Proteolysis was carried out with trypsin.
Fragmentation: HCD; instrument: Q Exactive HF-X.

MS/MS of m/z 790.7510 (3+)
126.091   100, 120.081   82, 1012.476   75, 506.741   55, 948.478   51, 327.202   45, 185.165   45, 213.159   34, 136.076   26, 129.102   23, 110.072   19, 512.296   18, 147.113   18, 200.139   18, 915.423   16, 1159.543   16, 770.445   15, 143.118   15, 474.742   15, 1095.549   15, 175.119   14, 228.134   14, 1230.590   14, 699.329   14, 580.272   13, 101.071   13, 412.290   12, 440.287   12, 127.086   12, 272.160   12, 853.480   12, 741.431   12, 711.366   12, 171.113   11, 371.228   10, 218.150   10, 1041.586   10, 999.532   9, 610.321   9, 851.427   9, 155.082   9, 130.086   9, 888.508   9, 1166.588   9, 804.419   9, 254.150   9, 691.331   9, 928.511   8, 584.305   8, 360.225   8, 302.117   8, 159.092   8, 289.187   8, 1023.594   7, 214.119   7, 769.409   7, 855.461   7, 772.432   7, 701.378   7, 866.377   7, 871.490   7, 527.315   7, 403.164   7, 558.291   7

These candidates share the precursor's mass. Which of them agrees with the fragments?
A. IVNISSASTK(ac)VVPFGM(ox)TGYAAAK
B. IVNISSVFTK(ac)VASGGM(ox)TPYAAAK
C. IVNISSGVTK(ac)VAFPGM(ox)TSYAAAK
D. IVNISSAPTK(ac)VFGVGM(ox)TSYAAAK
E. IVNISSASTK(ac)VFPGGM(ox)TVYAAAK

IVNISSGVTK(ac)VAFPGM(ox)TSYAAAK (C).

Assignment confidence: almost certain
Assigned peaks: 120.081 imm(F), 126.091 imm(K(ac)-NH3), 127.086 int. PG-CO, 129.102 y1-H2O, 130.086 y1-NH3, 136.076 imm(Y), 143.118 imm(K(ac)), 147.113 y1, 155.082 int. PG, 171.113 int. VA, 185.165 a2, 200.139 y2-H2O, 213.159 b2, 214.119 int. VN, 218.150 y2, 228.134 int. NI, 272.160 y3-NH3, 289.187 y3, 302.117 int. PGM(ox), 327.202 b3, 360.225 y4, 371.228 int. VTK(ac), 403.164 int. PGM(ox)T, 412.290 a4, 440.287 b4, 474.742 y10-CH4SO(2+), 506.741 y10(2+), 512.296 b10-H2O(2+), 527.315 b5, 580.272 y11(2+), 610.321 y6, 711.366 y7, 770.445 b8, 851.427 y9-CH4SO, 853.480 b9-H2O, 871.490 b9, 915.423 y9, 948.478 y10-CH4SO, 1012.476 y10, 1041.586 b10, 1095.549 y11-CH4SO, 1159.543 y11, 1166.588 y12-CH4SO, 1230.590 y12